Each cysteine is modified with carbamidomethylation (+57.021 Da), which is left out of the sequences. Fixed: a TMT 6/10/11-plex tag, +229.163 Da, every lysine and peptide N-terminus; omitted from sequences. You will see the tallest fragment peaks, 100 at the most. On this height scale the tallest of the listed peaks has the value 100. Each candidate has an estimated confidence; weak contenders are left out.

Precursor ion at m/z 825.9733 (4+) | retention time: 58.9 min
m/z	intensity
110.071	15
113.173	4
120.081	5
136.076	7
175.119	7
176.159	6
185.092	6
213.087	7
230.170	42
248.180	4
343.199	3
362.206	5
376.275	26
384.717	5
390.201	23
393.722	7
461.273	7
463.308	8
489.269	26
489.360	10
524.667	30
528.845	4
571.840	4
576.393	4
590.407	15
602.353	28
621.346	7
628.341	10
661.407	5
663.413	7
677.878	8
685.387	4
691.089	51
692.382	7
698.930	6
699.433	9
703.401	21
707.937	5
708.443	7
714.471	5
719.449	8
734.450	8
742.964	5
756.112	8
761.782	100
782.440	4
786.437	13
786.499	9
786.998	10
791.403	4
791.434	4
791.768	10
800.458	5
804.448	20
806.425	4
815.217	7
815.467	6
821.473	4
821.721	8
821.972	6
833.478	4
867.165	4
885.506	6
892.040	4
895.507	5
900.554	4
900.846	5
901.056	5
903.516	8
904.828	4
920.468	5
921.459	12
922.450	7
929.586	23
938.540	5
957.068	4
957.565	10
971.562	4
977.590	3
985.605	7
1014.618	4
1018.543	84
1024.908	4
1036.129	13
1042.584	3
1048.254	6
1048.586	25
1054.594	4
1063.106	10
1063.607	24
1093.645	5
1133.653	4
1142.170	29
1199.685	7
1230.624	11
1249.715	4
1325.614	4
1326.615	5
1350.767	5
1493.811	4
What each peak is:
ion	m/z
y1	376.275
y2	489.360
y3	590.407
y4	719.449
y6	929.586
y8++	708.443
y9++	786.499
y9+++	524.667
y11++	900.554
y13++	985.605
y14++	1036.129
y14+++	691.089
y15++	1093.645
y16++	1142.170
y16+++	761.782
y17++	1199.685
b1	390.201
b2	489.269
b3	602.353
b4	703.401
b5	804.448
b6	903.516
b7	1018.543
b9	1230.624
b17+++	791.434
y11-NH3++	892.040
y16-NH3++	1133.653
b4-H2O	685.387
b5-H2O	786.437
b6-H2O	885.506
a1	362.206
a2	461.273
precursor-H2O++++	821.473
precursor-NH3++++	821.721
int. DP-CO	185.092
int. DP	213.087
whole tag	230.170
y9++ iso1	786.998
b17+++ iso1	791.768
precursor-NH3++++ iso1	821.972
y11++ iso1	901.056
What it could be:
1. CVLTTVDPDTGIIDRKEPLETLK 99%
Formula: C137[13C]12H253N32[15N]3O45S
Precursor mass error: +0.7 ppm
Intensity explained: 65%
Backbone bonds with an ion: 18 of 22
Protein: Mitochondrial amidoxime reducing component 2 (Mtarc2, Q922Q1)
Stretches of unproven order: G11-I12, I13-D14, K16-E17, P18-L19

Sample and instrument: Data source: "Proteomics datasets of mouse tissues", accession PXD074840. The sample was sourced from Mus musculus. Recorded for this sample: strain: C57BL/6N; sex: male and female mixed in TMT set. Protein cleavage by trypsin. These are HCD spectra acquired on Orbitrap Exploris 240.